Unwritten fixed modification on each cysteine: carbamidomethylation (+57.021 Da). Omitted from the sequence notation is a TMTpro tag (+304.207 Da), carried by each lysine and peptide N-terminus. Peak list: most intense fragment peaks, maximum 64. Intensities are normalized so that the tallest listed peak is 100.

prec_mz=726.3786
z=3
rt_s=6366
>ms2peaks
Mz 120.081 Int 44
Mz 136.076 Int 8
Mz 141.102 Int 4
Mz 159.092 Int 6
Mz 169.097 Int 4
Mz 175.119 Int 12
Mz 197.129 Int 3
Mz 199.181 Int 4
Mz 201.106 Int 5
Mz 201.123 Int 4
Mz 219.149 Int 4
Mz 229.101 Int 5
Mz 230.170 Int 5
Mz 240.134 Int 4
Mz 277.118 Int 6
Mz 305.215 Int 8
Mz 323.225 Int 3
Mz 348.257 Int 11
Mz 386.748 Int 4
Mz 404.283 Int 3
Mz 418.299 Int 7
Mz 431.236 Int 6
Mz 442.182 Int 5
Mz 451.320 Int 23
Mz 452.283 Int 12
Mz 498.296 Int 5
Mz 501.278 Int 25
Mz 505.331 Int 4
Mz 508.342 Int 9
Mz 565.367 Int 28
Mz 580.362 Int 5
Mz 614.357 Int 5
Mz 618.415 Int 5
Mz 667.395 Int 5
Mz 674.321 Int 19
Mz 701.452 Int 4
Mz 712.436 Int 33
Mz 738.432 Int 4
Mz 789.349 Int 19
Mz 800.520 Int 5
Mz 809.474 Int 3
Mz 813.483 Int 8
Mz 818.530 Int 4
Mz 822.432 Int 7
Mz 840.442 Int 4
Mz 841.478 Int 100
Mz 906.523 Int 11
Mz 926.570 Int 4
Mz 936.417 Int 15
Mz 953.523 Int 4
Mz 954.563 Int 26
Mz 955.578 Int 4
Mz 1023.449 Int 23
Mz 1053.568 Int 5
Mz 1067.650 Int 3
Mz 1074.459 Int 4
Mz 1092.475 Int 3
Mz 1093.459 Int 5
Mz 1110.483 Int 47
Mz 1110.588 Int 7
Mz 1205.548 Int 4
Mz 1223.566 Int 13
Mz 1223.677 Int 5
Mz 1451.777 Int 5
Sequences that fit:
1. FLFEILSSFDNEQQR: 99%
Mods: only the fixed ones
Monoisotopic mass: 2176.1125 Da
Backbone bonds with an ion: 12 of 14
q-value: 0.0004
Species: Rattus norvegicus
Precursor neutral mass: 2176.114 Da
Labelled peaks: y(1)+ (175.119) | y(3)+ (431.236) | y(5)+ (674.321) | y(6)+ (789.349) | y(7)+ (936.417) | y(8)+ (1023.449) | y(9)+ (1110.483) | y(10)+ (1223.566) | b(1)+ (452.283) | b(2)+ (565.367) | b(3)+ (712.436) | b(4)+ (841.478) | b(5)+ (954.563) | b(6)+ (1067.650) | y(9)-H2O+ (1092.475) | y(9)-NH3+ (1093.459) | y(10)-H2O+ (1205.548) | a(4)+ (813.483) | a(5)+ (926.570) | internal LS (201.123) | internal FE (277.118) | immonium F (120.081) | whole tag (305.215)

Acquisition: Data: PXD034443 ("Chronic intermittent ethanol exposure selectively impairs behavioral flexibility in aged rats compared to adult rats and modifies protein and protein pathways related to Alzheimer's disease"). In terms of species, the sample is from Rattus norvegicus. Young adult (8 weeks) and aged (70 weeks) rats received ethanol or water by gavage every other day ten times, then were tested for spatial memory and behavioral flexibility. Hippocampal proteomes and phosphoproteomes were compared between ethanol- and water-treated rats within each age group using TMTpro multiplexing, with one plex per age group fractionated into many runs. Sample details: material: hippocampus; time: young adult (8 weeks old at start); tmt mix: ethanol gavage and water gavage rats; fraction: 20. The proteins underwent trypsin digestion. Instrument for these spectra: Q Exactive HF.